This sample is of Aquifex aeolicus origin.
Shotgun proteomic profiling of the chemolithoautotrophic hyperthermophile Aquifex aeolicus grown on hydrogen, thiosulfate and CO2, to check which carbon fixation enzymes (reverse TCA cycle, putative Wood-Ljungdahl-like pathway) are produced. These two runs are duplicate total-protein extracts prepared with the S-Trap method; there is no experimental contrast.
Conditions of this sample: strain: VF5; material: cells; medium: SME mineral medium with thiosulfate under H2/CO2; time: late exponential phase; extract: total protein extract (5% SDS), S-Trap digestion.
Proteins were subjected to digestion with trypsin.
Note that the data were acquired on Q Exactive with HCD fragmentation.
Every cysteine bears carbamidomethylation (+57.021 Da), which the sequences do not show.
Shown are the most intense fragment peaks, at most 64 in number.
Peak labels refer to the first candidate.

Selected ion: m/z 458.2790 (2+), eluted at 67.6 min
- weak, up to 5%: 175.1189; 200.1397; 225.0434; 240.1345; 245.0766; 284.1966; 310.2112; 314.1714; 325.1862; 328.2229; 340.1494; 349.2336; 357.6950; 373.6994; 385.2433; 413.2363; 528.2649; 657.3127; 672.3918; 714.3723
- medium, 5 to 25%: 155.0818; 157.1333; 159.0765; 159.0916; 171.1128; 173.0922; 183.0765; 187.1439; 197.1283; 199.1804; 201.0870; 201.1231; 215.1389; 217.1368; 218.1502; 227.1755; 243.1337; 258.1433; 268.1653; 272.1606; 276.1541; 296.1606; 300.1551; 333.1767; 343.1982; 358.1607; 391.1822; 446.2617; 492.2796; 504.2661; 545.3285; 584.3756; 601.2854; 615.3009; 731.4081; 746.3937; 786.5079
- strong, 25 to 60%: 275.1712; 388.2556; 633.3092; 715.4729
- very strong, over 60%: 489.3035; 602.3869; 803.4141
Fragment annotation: 489.3035 is y5, 602.3869 is y6, 275.1712 is y3, 388.2556 is y4, 715.4729 is y7, 173.0922 is a2, 201.0870 is b2, 258.1433 is y3-NH3, 215.1389 is LT internal, 199.1804 is IL-CO internal, 183.0765 is b2-H2O, 296.1606 is b3-H2O, 187.1439 is LT-CO internal, 218.1502 is y2, 584.3756 is y6-H2O, 343.1982 is TIGA internal, 227.1755 is IL internal, 197.1283 is LT-H2O internal, 201.1231 is y2-NH3, 272.1606 is TIG internal, 786.5079 is y8, 200.1397 is y2-H2O, 349.2336 is y7-H2O^2, 385.2433 is y8-NH3^2, 310.2112 is ILT-H2O internal, 314.1714 is b3, 328.2229 is ILT internal
Peptide candidates:
1. EAILTIGAK, 99%
Modifications: none | Calculated monoisotopic mass: 914.5437 Da | Precursor mass error: -0.3 ppm | Matched intensity: 52% | Bonds covered: 7 of 8 | Neutral mass: 914.543 Da | Stretches of unproven order: A8-K9
Probable co-eluting peptide: LGIEIDEK, charge 2, m/z 458.75; its peaks: 171.1128 is b2, 276.1541 is y2, 284.1966 is b3, 391.1822 is y3, 413.2363 is b4, 504.2661 is y4, 633.3092 is y5, 746.3937 is y6, 803.4141 is y7